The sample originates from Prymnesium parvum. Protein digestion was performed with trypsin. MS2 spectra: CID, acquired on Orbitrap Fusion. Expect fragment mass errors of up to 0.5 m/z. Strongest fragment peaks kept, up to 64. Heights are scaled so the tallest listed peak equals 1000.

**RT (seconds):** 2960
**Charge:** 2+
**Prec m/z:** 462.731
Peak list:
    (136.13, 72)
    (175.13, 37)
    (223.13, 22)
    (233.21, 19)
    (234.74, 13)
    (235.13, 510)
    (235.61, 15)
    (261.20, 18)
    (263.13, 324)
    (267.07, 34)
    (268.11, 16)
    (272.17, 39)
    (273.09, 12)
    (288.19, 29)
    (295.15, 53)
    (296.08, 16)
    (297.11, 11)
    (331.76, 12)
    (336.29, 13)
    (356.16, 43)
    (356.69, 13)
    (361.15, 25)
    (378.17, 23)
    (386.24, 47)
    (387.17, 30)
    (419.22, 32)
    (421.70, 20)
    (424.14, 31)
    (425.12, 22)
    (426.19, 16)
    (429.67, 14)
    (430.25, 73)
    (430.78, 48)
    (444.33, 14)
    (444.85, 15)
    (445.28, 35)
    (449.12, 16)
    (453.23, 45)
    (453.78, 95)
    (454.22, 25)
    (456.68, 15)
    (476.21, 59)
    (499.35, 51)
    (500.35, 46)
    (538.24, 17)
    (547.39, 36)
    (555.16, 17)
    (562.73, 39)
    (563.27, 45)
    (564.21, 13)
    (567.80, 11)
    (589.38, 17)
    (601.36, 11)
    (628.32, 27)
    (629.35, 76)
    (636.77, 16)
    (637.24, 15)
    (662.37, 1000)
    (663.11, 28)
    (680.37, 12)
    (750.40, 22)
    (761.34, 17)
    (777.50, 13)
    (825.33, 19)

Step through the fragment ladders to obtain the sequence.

Precursor neutral mass is 923.447 Da (m/z 462.731, charge state 2+).

The y series is read from the C-terminus and starts from water plus a proton (19.018):
y1 175.13: +156.11 = R
y2 288.19: +113.06 = L/I
y3 419.22: +131.03 = M
y4 547.39: +128.17 = K/Q
y5 662.37: +114.98 = D
Difference between MH+ and the last y ion: 262.08 = a mass that would fit D + F, or D + M(+15.99), or M + M, or V + Y

Start at 1.007 (a proton) and follow the b series from the N-terminus:
b2 263.13: +262.12 = a mass that would fit D + F, or D + M(+15.99), or M + M, or V + Y
b3 378.17: +115.04 = D
b? 750.40: +372.23 = maybe W + W
Gap from the last b ion to MH+ - H2O: 156.04 = R

These singly charged ions give only part of the sequence: <gap 262.12>D(K/Q)MLR. I and L are not distinguished.

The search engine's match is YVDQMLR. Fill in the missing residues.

The gap of 262.12 is YV, calculated 262.132.
The peptide's calculated mass is 923.453 Da.

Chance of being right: 99%
Assignments: 662.37 y(5); 235.13 a(2); 263.13 b(2); 453.78 parent-H2O++; 175.13 y(1); 547.39 y(4); 419.22 y(3); 288.19 y(2); 378.17 b(3); 750.40 b(6)